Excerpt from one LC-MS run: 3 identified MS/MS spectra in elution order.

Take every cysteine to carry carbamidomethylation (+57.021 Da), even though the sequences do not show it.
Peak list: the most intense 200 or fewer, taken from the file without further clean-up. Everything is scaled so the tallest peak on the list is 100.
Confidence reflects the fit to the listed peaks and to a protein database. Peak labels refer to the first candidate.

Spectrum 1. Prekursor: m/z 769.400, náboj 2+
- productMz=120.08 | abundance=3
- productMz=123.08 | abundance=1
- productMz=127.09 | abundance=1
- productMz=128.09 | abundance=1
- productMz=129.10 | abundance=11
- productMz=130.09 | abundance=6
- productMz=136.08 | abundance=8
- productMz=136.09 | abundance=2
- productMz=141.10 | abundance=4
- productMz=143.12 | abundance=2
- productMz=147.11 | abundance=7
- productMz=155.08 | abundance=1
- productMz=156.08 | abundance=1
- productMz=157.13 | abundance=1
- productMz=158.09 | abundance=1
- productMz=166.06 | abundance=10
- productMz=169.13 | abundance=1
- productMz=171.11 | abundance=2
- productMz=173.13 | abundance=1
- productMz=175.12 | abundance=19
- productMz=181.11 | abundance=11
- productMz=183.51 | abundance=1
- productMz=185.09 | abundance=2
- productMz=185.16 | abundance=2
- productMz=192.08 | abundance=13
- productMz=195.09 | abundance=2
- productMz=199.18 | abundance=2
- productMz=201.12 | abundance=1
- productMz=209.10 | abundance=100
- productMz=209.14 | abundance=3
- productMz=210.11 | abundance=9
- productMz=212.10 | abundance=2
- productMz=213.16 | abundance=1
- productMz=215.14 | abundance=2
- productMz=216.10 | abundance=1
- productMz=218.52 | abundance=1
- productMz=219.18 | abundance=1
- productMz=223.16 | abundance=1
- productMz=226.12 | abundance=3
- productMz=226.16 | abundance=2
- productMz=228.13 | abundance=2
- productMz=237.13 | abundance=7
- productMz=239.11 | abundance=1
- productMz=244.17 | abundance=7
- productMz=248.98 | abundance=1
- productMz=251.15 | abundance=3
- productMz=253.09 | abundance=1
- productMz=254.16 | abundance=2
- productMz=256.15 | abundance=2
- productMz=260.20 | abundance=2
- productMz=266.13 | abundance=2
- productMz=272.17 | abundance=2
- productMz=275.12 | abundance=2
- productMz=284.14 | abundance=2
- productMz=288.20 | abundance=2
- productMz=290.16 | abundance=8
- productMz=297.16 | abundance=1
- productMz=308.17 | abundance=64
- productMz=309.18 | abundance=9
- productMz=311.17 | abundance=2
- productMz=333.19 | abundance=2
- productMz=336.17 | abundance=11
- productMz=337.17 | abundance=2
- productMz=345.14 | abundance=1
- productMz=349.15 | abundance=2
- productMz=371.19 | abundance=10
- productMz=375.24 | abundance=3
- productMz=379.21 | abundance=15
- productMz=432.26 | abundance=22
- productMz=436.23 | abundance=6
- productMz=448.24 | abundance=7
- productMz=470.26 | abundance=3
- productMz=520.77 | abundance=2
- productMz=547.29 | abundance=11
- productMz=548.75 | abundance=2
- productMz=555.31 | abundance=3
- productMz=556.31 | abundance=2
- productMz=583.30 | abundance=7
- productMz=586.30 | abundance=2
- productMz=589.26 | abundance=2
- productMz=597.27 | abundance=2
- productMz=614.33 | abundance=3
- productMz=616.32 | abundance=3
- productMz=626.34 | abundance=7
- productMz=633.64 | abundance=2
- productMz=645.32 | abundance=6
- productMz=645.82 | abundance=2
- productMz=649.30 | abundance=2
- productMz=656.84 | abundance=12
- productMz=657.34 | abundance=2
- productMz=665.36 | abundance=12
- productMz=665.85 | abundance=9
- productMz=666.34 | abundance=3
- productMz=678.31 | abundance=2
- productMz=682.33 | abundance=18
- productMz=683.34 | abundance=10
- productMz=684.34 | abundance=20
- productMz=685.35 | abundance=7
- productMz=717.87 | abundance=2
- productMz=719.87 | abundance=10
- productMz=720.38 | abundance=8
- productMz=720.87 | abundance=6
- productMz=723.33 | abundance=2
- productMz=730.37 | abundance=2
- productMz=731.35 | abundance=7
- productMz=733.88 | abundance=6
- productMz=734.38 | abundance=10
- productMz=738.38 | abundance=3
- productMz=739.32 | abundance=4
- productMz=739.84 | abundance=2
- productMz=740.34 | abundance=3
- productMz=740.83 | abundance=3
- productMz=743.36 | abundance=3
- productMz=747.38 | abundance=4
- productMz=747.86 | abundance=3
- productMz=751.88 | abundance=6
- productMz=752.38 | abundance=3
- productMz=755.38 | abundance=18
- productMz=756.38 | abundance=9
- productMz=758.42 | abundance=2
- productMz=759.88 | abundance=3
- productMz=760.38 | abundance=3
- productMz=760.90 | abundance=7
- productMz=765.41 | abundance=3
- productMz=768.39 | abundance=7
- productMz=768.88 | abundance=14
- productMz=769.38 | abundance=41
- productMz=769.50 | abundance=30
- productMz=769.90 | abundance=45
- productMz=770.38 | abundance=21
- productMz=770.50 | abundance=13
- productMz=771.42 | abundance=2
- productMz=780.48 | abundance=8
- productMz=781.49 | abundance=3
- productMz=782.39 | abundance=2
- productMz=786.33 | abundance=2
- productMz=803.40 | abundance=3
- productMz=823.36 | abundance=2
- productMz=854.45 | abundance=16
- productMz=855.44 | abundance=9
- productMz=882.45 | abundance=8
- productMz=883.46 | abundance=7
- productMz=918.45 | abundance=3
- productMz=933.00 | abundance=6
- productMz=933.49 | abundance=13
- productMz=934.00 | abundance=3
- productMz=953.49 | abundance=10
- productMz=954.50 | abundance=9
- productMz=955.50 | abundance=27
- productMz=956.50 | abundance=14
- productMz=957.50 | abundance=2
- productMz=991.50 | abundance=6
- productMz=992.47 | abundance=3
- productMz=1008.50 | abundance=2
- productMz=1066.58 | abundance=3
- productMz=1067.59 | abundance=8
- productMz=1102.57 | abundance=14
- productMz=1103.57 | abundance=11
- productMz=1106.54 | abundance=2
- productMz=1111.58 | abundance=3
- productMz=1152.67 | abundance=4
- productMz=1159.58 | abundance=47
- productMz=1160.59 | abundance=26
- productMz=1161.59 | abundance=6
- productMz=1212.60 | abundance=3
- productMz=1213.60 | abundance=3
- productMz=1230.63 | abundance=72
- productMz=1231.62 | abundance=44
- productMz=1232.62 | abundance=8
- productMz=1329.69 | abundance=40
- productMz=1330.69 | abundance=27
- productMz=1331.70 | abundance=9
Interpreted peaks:
- y(1), 175.12
- y(3), 333.19
- y(4), 432.26
- y(5), 547.29
- y(7), 755.38
- y(9), 955.50
- y(10), 1102.57
- y(11), 1159.58
- y(12), 1230.63
- y(13), 1329.69
- y(13)^2+, 665.36
- y(14)^2+, 733.88
- b(2), 209.10
- b(3), 308.17
- b(4), 379.21
- b(5), 436.23
- b(6), 583.30
- b(7), 684.34
- b(9), 854.45
- b(11), 1106.54
- y(1)-NH3, 158.09
- y(12)-H2O, 1212.60
- y(12)-NH3, 1213.60
- y(13)-NH3^2+, 656.84
- b(3)-H2O, 290.16
- b(7)-H2O, 666.34
- b(8)-H2O, 765.41
- a(2), 181.11
- a(6), 555.31
- parent-H2O^2+, 760.38
- internal VA-CO, 143.12
- internal VA, 171.11
- internal TV-CO, 173.13
- internal TV, 201.12
- internal HV-CO, 209.14
- internal VAG, 228.13
- internal HV, 237.13
- internal HD, 253.09
- imm F, 120.08
- b(2) 13C, 210.11
- b(3) 13C, 309.18
- a(6) 13C, 556.31
- y(13)-NH3^2+ 13C, 657.34
- b(7) 13C, 685.35
- y(7) 13C, 756.38
- y(9) 13C, 956.50
- y(9) 13C2, 957.50
- y(10) 13C, 1103.57
- y(11) 13C, 1160.59
- y(11) 13C2, 1161.59
- y(12) 13C, 1231.62
- y(12) 13C2, 1232.62
- y(13) 13C, 1330.69
- y(13) 13C2, 1331.70
First choice: AHVAGFTVAHDVSAR (almost certain)
Mods: none
Calculated mass: 1536.7797 Da

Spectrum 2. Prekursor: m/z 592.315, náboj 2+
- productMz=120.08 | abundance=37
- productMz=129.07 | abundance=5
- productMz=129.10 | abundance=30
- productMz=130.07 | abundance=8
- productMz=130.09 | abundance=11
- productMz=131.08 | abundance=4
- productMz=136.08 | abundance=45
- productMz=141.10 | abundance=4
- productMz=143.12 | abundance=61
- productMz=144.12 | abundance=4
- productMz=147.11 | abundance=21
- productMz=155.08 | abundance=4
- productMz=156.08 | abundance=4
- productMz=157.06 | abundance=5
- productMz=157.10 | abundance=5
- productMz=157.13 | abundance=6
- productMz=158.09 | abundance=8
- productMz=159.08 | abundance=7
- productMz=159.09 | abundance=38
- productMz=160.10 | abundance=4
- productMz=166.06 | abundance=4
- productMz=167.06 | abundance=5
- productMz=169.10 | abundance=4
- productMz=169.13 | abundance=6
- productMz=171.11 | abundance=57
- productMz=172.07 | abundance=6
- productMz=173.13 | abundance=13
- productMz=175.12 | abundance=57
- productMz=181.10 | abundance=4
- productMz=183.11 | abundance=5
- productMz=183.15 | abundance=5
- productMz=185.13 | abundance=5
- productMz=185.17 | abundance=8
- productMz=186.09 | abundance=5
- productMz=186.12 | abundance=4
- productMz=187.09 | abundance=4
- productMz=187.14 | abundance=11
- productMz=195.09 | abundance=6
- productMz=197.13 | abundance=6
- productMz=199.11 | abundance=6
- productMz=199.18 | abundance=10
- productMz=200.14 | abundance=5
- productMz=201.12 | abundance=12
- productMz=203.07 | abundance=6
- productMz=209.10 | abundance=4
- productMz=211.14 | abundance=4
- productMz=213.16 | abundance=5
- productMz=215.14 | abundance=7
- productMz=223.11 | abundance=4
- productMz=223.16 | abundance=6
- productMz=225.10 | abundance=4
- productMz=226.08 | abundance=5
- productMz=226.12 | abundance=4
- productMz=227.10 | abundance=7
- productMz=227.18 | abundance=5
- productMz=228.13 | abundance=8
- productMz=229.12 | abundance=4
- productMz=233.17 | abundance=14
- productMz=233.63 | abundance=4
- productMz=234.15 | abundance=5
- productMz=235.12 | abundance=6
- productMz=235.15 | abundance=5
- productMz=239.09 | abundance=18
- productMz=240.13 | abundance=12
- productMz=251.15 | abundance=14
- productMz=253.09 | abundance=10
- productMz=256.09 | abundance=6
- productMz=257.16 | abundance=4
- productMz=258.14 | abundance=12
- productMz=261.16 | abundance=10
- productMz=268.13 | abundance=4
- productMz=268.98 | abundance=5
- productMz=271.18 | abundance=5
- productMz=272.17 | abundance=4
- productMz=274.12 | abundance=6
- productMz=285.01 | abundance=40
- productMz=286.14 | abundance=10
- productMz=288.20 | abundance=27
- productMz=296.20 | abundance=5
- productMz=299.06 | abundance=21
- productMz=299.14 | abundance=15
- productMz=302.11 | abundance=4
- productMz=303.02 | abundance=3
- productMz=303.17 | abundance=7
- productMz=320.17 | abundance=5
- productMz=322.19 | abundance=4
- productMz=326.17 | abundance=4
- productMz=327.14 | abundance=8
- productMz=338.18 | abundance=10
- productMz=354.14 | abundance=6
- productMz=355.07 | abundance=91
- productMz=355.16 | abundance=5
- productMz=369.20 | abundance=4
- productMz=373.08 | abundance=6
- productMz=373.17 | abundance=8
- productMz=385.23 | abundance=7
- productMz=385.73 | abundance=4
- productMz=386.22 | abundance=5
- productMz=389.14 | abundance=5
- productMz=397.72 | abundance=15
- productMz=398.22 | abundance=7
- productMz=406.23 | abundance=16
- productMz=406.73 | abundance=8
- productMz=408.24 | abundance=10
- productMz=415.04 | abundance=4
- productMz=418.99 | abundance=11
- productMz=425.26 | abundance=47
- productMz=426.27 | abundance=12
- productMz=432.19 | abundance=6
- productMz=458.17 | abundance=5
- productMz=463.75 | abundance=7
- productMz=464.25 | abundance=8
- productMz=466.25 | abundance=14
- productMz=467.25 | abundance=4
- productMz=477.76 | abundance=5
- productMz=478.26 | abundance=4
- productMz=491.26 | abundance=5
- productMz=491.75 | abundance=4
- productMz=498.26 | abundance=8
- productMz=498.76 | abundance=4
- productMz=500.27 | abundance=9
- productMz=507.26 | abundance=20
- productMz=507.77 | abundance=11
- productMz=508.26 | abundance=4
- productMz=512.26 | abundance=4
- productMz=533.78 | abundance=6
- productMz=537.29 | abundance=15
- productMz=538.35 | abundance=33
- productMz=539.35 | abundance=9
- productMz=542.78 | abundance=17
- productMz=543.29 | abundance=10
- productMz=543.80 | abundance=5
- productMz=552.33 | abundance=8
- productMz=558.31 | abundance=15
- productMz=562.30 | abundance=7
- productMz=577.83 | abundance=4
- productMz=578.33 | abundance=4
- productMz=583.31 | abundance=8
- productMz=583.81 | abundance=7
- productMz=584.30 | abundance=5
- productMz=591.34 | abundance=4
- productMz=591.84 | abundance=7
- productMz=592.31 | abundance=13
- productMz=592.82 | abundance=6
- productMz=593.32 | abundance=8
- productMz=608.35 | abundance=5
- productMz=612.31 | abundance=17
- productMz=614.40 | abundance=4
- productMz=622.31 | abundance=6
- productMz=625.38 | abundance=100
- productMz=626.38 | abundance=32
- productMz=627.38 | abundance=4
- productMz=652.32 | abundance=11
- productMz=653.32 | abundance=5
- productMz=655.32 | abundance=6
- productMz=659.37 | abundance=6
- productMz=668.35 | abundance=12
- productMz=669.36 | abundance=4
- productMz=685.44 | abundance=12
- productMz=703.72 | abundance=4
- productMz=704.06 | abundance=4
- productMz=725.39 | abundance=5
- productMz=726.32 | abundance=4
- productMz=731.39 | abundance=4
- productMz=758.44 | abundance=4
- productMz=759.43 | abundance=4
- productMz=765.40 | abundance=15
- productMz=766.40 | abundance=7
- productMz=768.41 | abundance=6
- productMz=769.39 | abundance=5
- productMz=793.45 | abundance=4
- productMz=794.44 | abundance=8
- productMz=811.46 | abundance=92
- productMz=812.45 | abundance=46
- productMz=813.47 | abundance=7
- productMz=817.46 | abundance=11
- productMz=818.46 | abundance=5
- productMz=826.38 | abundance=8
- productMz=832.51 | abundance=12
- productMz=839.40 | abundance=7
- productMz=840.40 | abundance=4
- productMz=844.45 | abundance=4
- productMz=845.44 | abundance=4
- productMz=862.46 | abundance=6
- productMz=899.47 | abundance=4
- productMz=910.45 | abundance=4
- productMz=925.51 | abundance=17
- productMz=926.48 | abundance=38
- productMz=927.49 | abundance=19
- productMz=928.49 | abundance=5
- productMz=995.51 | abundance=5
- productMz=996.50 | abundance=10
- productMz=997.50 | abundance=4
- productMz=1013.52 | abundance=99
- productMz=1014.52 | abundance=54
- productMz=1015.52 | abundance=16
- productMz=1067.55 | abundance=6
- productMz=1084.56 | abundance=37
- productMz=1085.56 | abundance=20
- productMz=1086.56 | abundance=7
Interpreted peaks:
- y(1), 175.12
- y(2), 288.20
- y(3), 425.26
- y(4), 538.35
- y(5), 625.38
- y(6), 811.46
- y(6)^2+, 406.23
- y(7), 926.48
- y(7)^2+, 463.75
- y(8), 1013.52
- y(8)^2+, 507.26
- y(9), 1084.56
- y(9)^2+, 542.78
- b(2), 171.11
- b(3), 258.14
- b(4), 373.17
- y(1)-NH3, 158.09
- y(2)-NH3, 271.18
- y(3)-NH3, 408.24
- y(5)-NH3, 608.35
- y(6)-H2O, 793.45
- y(6)-NH3, 794.44
- y(6)-NH3^2+, 397.72
- y(8)-H2O, 995.51
- y(8)-NH3, 996.50
- y(8)-H2O^2+, 498.26
- y(9)-H2O^2+, 533.78
- b(3)-H2O, 240.13
- b(4)-H2O, 355.16
- a(2), 143.12
- parent-H2O^2+, 583.31
- parent-NH3^2+, 583.81
- parent^2+, 592.31
- internal AS-CO, 131.08
- internal AS, 159.08
- internal SI-CO, 173.13
- internal SI-H2O, 183.11
- internal SI, 201.12
- internal SD, 203.07
- internal IH-CO, 223.16
- internal IH, 251.15
- internal WS, 274.12
- internal DW, 302.11
- internal SIH-H2O, 320.17
- internal SIH, 338.18
- internal SDW, 389.14
- imm W, 159.09
- a(2) 13C, 144.12
- imm W 13C, 160.10
- y(6)-NH3^2+ 13C, 398.22
- y(6)^2+ 13C, 406.73
- y(3) 13C, 426.27
- y(7)^2+ 13C, 464.25
- y(8)-H2O^2+ 13C, 498.76
- y(8)^2+ 13C, 507.77
- y(8)^2+ 13C2, 508.26
- y(4) 13C, 539.35
- y(9)^2+ 13C, 543.29
- parent-NH3^2+ 13C, 584.30
- parent^2+ 13C, 592.82
- parent^2+ 13C2, 593.32
- y(5) 13C, 626.38
- y(5) 13C2, 627.38
- y(7) 13C, 927.49
- y(7) 13C2, 928.49
- y(8)-NH3 13C, 997.50
- y(8) 13C, 1014.52
- y(8) 13C2, 1015.52
- y(9) 13C, 1085.56
- y(9) 13C2, 1086.56
First choice: VASDWSIHLR (almost certain)
Mods: none
Calculated mass: 1182.6146 Da
Organism: Homo sapiens

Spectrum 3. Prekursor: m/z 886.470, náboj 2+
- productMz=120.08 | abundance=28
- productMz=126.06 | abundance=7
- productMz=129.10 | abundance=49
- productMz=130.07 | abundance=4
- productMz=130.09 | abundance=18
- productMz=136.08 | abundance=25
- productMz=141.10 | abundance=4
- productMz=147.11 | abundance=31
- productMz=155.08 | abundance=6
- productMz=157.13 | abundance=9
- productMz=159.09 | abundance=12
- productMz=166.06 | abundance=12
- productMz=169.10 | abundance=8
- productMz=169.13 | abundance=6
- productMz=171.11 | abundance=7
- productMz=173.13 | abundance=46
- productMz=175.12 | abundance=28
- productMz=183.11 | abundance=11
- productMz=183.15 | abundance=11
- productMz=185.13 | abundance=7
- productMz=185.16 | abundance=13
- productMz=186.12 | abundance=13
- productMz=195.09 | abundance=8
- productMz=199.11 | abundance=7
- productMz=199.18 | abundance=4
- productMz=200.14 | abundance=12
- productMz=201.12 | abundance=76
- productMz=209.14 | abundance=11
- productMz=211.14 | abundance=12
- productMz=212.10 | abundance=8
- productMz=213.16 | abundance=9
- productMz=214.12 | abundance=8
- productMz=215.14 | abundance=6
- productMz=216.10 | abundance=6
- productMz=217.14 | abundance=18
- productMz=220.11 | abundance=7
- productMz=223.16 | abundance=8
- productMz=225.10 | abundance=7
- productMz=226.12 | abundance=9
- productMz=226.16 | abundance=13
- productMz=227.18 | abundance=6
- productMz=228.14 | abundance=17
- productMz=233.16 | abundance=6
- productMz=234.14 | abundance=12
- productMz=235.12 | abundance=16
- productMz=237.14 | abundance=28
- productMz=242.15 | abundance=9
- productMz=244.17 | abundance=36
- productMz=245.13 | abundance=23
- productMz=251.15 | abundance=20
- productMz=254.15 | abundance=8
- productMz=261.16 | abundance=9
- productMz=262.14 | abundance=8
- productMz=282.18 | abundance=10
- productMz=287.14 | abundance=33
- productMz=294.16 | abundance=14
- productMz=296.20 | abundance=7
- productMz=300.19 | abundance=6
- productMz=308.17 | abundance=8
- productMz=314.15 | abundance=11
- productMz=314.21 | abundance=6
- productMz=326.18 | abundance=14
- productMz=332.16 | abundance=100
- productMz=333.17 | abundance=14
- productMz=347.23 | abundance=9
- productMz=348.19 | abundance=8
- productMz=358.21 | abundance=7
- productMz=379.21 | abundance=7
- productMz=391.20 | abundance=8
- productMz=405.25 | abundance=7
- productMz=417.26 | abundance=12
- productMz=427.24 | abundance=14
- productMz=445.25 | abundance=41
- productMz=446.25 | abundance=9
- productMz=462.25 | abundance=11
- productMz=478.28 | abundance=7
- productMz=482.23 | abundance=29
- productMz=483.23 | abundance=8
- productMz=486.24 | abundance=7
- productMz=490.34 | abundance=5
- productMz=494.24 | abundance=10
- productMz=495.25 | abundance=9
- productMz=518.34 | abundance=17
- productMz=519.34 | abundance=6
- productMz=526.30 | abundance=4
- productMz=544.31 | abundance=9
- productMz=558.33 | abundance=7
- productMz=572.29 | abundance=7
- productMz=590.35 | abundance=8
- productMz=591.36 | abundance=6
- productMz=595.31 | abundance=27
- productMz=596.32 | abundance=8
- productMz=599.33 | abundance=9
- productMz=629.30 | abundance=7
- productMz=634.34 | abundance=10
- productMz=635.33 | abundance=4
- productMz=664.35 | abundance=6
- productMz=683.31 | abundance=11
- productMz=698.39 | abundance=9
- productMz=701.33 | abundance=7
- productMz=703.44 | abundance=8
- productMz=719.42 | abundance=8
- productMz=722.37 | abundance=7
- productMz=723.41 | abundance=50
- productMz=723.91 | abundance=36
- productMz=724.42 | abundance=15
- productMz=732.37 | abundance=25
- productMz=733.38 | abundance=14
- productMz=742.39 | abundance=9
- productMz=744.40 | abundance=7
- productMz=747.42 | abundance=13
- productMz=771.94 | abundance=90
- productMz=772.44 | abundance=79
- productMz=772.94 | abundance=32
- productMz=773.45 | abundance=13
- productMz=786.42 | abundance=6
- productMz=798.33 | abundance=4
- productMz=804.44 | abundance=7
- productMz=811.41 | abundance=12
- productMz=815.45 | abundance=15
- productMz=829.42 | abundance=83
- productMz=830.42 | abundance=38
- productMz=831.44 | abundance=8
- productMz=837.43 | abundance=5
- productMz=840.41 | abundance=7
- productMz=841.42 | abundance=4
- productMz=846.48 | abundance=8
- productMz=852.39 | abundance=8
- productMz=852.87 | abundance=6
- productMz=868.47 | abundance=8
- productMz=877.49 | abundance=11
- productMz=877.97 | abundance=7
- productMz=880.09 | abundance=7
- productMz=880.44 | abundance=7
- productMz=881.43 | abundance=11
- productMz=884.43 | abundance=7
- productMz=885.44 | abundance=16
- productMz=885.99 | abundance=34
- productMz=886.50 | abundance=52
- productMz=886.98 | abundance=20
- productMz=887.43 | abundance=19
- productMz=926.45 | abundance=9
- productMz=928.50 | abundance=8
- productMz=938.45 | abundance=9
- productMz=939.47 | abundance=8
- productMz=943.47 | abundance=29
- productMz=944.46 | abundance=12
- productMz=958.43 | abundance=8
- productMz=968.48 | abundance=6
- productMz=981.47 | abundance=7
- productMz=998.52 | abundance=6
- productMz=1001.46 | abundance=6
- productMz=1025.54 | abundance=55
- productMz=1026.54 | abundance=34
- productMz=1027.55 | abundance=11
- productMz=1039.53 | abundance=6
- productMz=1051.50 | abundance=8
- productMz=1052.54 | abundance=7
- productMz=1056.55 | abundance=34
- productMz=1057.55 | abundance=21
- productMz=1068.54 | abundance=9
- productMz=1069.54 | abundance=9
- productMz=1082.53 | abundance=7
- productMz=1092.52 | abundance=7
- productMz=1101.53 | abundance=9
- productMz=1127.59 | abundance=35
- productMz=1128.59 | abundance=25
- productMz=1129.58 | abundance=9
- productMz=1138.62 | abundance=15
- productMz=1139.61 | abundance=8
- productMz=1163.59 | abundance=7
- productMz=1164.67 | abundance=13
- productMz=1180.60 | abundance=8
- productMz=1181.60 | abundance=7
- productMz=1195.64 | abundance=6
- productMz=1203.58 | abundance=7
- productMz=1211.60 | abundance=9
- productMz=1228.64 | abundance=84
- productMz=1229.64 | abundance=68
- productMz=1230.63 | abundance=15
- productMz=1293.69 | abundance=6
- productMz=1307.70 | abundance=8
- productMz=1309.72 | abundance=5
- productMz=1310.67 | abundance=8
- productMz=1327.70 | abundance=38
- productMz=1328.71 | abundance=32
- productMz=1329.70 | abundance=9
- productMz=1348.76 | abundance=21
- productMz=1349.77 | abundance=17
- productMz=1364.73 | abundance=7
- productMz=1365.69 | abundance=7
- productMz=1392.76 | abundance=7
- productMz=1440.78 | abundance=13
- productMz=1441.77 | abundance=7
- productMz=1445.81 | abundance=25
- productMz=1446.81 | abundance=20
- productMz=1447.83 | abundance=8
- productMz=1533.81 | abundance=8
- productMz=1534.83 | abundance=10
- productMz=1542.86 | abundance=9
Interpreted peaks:
- y(1), 147.11
- y(2), 262.14
- y(4), 482.23
- y(5), 595.31
- y(6), 732.37
- y(7), 829.42
- y(8), 943.47
- y(9), 1056.55
- y(10), 1127.59
- y(11), 1228.64
- y(12), 1327.70
- y(12)^2+, 664.35
- y(13), 1440.78
- y(14)^2+, 786.42
- b(2), 201.12
- b(3), 332.16
- b(4), 445.25
- b(5), 544.31
- y(1)-H2O, 129.10
- y(1)-NH3, 130.09
- y(7)-H2O, 811.41
- y(9)-NH3, 1039.53
- y(11)-NH3, 1211.60
- y(12)-NH3, 1310.67
- b(2)-H2O, 183.11
- b(3)-H2O, 314.15
- b(4)-H2O, 427.24
- b(5)-H2O, 526.30
- b(7)-H2O, 698.39
- a(2), 173.13
- a(4), 417.26
- internal AL-CO, 157.13
- internal IG, 171.11
- internal AL, 185.13
- internal LV-CO, 185.16
- internal LN-CO, 200.14
- internal NP, 212.10
- internal LV, 213.16
- internal LM-CO, 217.14
- internal HI-CO, 223.16
- internal LN, 228.14
- internal PH, 235.12
- internal LM, 245.13
- internal HI, 251.15
- internal LVT-H2O, 296.20
- internal HIG, 308.17
- internal LVT, 314.21
- internal LNPH, 462.25
- imm Y, 136.08
- b(3) 13C, 333.17
- b(4) 13C, 446.25
- y(4) 13C, 483.23
- y(5) 13C, 596.32
- y(7) 13C, 830.42
- y(9) 13C, 1057.55
- y(10) 13C, 1128.59
- y(11) 13C, 1229.64
- y(12) 13C, 1328.71
- y(12) 13C2, 1329.70
First choice: SLMLVTALNPHIGYDK (almost certain)
Mods: none
Calculated mass: 1770.9338 Da
Organism: Homo sapiens

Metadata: The biological material was derived from Homo sapiens. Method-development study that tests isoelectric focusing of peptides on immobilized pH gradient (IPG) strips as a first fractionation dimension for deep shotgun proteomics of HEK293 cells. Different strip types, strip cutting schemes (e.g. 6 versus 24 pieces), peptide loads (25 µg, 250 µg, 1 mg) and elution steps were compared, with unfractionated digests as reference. Sample details: run type: fraction series; strain: HEK293; material: cells; dose: 250 µg peptide; fraction: 06. Peptides were fragmented with HCD.